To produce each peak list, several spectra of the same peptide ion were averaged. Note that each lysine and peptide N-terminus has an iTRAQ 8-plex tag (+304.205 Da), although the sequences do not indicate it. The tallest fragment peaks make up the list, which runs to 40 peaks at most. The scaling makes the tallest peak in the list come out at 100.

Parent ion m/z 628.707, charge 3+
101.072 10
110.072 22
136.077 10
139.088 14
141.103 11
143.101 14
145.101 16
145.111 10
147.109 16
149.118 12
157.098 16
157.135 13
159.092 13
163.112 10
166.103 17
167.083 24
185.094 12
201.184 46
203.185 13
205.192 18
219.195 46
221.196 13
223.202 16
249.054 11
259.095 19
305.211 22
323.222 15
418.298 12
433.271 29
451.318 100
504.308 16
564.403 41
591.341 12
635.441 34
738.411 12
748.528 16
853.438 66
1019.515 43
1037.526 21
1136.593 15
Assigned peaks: y1 451.32, y2 564.40, y3 635.44, y4 748.53, b1 433.27, b2 504.31, b3 591.34, b4 738.41, b5 853.44, b7 1037.53, b8 1136.59, b7-H2O 1019.52, internal-PS-CO 157.10, internal-PS-H2O 167.08, internal-PS 185.09, imm(Q) 101.07, intact tag 305.21
Top candidate: QASFDPSVLAIK - confident
Chemical formula: C72[13C]14H142N20[15N]2O24
Calculated monoisotopic mass: 1883.0978 Da
Explained intensity: 56%
Backbone bonds with an ion: 10 of 11
Taxon: Escherichia coli
Residues whose order the peaks leave open: P6-S7

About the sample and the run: The sample comes from Escherichia coli. The data were collected using HCD fragmentation.